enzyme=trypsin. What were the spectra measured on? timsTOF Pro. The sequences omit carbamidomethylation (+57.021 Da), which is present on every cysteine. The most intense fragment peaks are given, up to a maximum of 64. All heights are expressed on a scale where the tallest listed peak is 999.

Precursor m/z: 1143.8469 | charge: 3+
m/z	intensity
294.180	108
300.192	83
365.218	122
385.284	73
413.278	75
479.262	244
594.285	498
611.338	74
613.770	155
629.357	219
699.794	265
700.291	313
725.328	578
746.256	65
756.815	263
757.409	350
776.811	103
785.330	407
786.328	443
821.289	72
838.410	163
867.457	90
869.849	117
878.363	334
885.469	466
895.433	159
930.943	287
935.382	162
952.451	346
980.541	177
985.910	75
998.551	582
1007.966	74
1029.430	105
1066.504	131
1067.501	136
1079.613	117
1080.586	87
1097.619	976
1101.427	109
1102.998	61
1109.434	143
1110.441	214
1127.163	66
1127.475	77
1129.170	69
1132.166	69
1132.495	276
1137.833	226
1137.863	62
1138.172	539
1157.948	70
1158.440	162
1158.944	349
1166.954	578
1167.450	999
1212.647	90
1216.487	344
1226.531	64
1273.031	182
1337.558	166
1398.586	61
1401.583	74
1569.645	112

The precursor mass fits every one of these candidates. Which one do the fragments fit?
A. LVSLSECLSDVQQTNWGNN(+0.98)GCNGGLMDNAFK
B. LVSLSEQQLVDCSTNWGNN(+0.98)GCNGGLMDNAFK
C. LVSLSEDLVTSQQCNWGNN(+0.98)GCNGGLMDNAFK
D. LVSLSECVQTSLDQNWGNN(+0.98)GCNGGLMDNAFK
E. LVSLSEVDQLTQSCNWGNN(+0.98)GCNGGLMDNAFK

Choice B, LVSLSEQQLVDCSTNWGNN(+0.98)GCNGGLMDNAFK. Number of matched b and y ions: 22 for A, 32 for B, 21 for C, 21 for D and 21 for E.

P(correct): 0.90
Marked peaks:
y2: 294.180
b3: 300.192
y3: 365.218
a4: 385.284
b4: 413.278
y4: 479.262
y5: 594.285
b6-H2O: 611.338
y11++: 613.770
b6: 629.357
y13++: 699.794
y13++ 13C: 700.291
y6: 725.328
y14++: 756.815
b7: 757.409
y15-NH3++: 776.811
y15++: 785.330
y7: 838.410
b8-H2O: 867.457
y16-NH3++: 869.849
y16++: 878.363
b8: 885.469
y8: 895.433
y17++: 935.382
y9: 952.451
b9-H2O: 980.541
y18++: 985.910
b9: 998.551
y19++: 1029.430
y10: 1066.504
y10 13C: 1067.501
b10-H2O: 1079.613
b10-NH3: 1080.586
b10: 1097.619
y20++: 1109.434
p-H2O+++: 1137.833
p-NH3+++: 1138.172
y21-H2O++: 1157.948
y21-NH3++: 1158.440
y21-NH3++ 13C: 1158.944
y21++: 1166.954
y21++ 13C: 1167.450
b11: 1212.647
y22++: 1216.487
y11: 1226.531
y23++: 1273.031
y13: 1398.586
y15: 1569.645